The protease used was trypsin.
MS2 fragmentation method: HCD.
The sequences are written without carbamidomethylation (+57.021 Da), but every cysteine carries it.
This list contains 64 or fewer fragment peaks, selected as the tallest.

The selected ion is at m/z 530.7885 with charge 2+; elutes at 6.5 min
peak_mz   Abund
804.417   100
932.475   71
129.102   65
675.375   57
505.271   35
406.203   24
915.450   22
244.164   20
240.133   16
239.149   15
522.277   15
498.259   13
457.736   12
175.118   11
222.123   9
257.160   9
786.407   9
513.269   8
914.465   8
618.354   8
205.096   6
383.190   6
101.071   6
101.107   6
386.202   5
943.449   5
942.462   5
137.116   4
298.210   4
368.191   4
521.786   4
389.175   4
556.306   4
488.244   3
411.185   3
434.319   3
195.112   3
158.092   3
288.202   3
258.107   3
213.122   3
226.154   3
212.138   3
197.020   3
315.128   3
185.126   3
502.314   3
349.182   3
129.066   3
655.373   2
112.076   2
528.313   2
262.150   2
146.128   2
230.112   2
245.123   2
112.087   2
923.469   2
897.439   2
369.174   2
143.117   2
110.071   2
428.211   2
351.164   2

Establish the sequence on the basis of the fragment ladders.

Precursor (2+) at m/z 530.7885: neutral mass 1059.562 Da.

y ladder from the C-terminus, baseline water + proton = 19.018:
y1 175.118: +156.100 = R
y2 262.150: +87.032 = S
y3 349.182: +87.032 = S
y4 406.203: +57.021 = G
y5 505.271: +99.068 = V
y6 618.354: +113.083 = L/I
y7 675.375: +57.021 = G
y8 804.417: +129.042 = E
y9 932.475: +128.058 = Q
Difference between MH+ and the last y ion: 128.09 = K

b series, read from the N-terminus, starting from a proton (1.007):
b2 257.160: +256.153 = a gap, perhaps K + Q
b3 386.202: +129.042 = E
b5 556.306: +170.104 = a gap, perhaps A + V, or G + L/I
b6 655.373: +99.067 = V

With a calculated mass of 1059.567 Da, KQEGIVGSSR is the matched peptide. The ladders do not distinguish L from I.

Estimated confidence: confident, 99%
Annotation: 175.12 [y1], 262.15 [y2], 349.18 [y3], 406.20 [y4], 505.27 [y5], 618.35 [y6], 675.38 [y7], 804.42 [y8], 932.48 [y9], 257.16 [b2], 386.20 [b3], 556.31 [b5], 655.37 [b6], 158.09 [y1-NH3], 245.12 [y2-NH3], 389.18 [y4-NH3], 488.24 [y5-NH3], 786.41 [y8-H2O], 914.47 [y9-H2O], 915.45 [y9-NH3], 457.74 [y9-H2O 2+], 239.15 [b2-H2O], 240.13 [b2-NH3], 368.19 [b3-H2O], 369.17 [b3-NH3], 101.11 [a1], 528.31 [a5], 521.79 [parent-H2O 2+], 522.28 [parent-NH3 2+], 230.11 [QE-CO internal], 258.11 [QE internal], 315.13 [QEG internal], 428.21 [QEGI internal], 101.07 [immonium Q], 112.09 [immonium R-NH3]